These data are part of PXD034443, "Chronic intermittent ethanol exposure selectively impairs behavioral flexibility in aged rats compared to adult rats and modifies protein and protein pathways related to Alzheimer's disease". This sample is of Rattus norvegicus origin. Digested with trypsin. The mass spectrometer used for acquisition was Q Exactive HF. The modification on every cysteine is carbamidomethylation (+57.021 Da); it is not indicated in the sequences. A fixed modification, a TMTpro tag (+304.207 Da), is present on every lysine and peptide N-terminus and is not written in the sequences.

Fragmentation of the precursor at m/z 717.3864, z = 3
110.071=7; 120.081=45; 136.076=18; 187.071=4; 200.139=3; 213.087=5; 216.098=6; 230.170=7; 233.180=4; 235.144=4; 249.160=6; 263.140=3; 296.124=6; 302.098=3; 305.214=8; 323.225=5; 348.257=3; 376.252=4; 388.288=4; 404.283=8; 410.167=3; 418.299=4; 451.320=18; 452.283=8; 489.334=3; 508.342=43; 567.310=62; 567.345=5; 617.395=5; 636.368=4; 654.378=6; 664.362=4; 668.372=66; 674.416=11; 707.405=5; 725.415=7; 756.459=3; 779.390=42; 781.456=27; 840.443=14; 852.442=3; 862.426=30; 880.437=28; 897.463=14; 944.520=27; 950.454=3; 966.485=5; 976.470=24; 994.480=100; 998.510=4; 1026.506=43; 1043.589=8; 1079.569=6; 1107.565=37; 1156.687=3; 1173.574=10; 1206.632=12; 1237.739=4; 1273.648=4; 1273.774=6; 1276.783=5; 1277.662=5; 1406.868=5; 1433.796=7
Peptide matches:
1. FDPDTNIVYLCGK (confidence 99%)
Mods: only the fixed ones
Molecular formula: C85[13C]14H154N18[15N]4O28S
Monoisotopic mass: 2149.1375 Da
Share of listed intensity explained: 73%
Bond coverage: 12 of 12
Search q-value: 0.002
Protein match: Coronin-1A (Coro1a, Q91ZN1)
Location: 275-287
Organism: Rattus norvegicus
Specificity: one end was not made by the enzyme
Peak identities: 451.32 is y1, 508.34 is y2, 668.37 is y3, 781.46 is y4, 944.52 is y5, 1043.59 is y6, 452.28 is b1, 567.31 is b2, 664.36 is b3, 779.39 is b4, 880.44 is b5, 994.48 is b6, 1107.57 is b7, 1206.63 is b8, 862.43 is b5-H2O, 976.47 is b6-H2O, 636.37 is a3, 852.44 is a5, 966.49 is a6, 1079.57 is a7, 213.09 is internal-DP, 216.10 is internal-TN, 235.14 is internal-VY-CO, 263.14 is internal-VY, 120.08 is imm(F), 136.08 is imm(Y), 305.21 is cleaved tag